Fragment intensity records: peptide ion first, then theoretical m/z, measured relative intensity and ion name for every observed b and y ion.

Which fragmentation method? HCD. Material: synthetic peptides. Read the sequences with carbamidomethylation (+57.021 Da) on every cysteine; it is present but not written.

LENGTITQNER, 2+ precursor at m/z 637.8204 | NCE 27
175.1190;6 y1
243.1339;53 b2
304.1616;5 y2
357.1768;10 b3
414.1983;4 b4
418.2045;13 y3
459.7356;2 y8++
515.2460;9 b5
516.7571;17 y9++
546.2631;24 y4
581.2784;5 y10++
647.3107;100 y5
760.3948;60 y6
861.4424;26 y7
918.4639;41 y8
1032.5068;89 y9
1161.5494;9 y10

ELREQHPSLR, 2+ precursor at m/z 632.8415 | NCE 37
175.1190;92 y1
288.2030;8 y2
397.2012;23 b6++
399.2350;17 b3
445.7276;13 b7++
472.2878;93 y4
489.2436;13 b8++
511.7781;12 y8++
528.2776;11 b4
568.3202;100 y9++
609.3467;20 y5
656.3362;27 b5
737.4053;24 y6
793.3951;58 b6
866.4479;32 y7
1090.5640;15 b9

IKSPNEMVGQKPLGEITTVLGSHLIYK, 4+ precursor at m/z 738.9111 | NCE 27
147.1128;11 y1
242.1863;44 b2
310.1761;17 y2
329.2183;19 b3
409.2320;3 y7++
423.2602;6 y3
465.7740;14 y8++
515.3082;3 y9++
536.3442;3 y4
565.8320;6 y10++
606.8239;6 b11++
608.3292;6 b17+++
642.0118;6 b18+++
669.3566;11 b6
760.4352;8 y6
800.3971;6 b7
804.9243;22 b15++
806.4334;8 b23+++
817.4567;64 y7
843.1245;3 y23+++
844.1281;8 b24+++
861.4664;11 b16++
870.9984;25 y16++
875.4754;39 y24+++
899.4655;17 b8
904.4861;100 y25+++
911.9902;6 b17++
930.5407;50 y8
935.0458;6 y17++
947.1844;6 y26+++
956.4870;8 b9
962.5140;17 b18++
1012.0483;11 b19++
1027.5858;11 y19++
1029.6091;8 y9
1077.1201;3 y20++
1084.5455;8 b10
1130.6569;8 y10
1142.6403;3 y21++
1231.7045;6 y11

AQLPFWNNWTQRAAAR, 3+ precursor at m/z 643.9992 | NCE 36
175.1190;15 y1
200.1030;60 b2
246.1561;1 y2
313.1870;5 b3
388.2303;4 y4
480.2621;2 y8++
537.2836;5 y9++
594.3051;11 y10++
687.3447;32 y11++
760.8789;26 y12++
809.4053;100 y13++
865.9473;23 y14++

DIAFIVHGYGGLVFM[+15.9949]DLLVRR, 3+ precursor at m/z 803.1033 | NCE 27
175.1190;10 y1
229.1183;38 b2
300.1554;65 b3
328.7319;22 y5++
447.2238;61 b4
560.3079;28 b5
656.4566;7 y5
659.3763;11 b6
667.8843;3 y11++
696.3950;7 y12++
777.9267;11 y13++
796.4352;18 b7
806.4374;70 y14++
853.4567;4 b8
874.9669;100 y15++
924.5011;87 y16++
981.0431;44 y17++
1016.5200;3 b9
1054.5773;21 y18++
1090.0958;22 y19++
1117.0956;2 b20++
1130.5629;2 b11
1342.7155;3 b13

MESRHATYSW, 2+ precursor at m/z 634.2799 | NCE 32
205.0972;76 y1
261.0904;15 b2
292.1292;100 y2
321.1448;11 b5++
348.1224;1 b3
356.6634;32 b6++
407.1872;71 b7++
455.1925;7 y3
488.7189;28 b8++
504.2235;28 b4
532.2349;37 b9++
556.2402;1 y4
568.7596;3 y9++
641.2824;27 b5
712.3195;39 b6
764.3362;3 y6
813.3672;56 b7
920.4373;3 y7
976.4305;43 b8
1007.4694;24 y8
1063.4625;24 b9
1136.5120;11 y9

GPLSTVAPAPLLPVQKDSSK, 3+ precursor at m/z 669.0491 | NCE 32
147.1128;3 y1
155.0815;47 b2
234.1448;2 y2
268.1656;16 b3
321.1768;7 y3
355.1976;8 b4
436.2038;3 y4
444.7429;23 y8++
456.2453;4 b5
501.2849;7 y9++
555.3137;3 b6
564.2988;6 y5
606.3533;57 y11++
626.3508;4 b7
641.8719;6 y12++
690.3983;45 y13++
692.3574;9 y6
725.9169;34 y14++
775.4510;7 y15++
791.4258;6 y7
794.4407;14 b9
825.9749;7 y16++
842.9852;4 b17++
869.4909;11 y17++
888.4785;100 y8
926.0330;3 y18++
1001.5626;15 y9
1004.5775;7 b11
1114.6466;4 y10
1211.6995;28 y11
1282.7366;4 y12
1379.7893;19 y13
1450.8264;2 y14

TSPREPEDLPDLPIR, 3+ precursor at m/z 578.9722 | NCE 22
189.0870;16 b2
355.7134;100 y6++
385.2558;8 y3
399.1931;2 b7++
412.2554;5 y7++
456.7065;11 b8++
498.3398;8 y4
513.2485;20 b9++
561.7749;2 b10++
613.3668;6 y5
619.2884;2 b11++
710.4196;35 y6
773.9149;23 y13++
797.3788;1 b7
912.4058;8 b8
1025.4899;13 b9

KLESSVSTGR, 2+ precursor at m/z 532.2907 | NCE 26
175.1190;1 y1
242.1863;14 b2
333.1881;2 y3
371.2289;11 b3
420.2201;12 y4
458.2609;3 b4
468.2433;2 y9++
519.2885;10 y5
545.2930;3 b5
606.3206;15 y6
644.3614;4 b6
693.3526;42 y7
731.3934;2 b7
822.3952;100 y8
935.4792;77 y9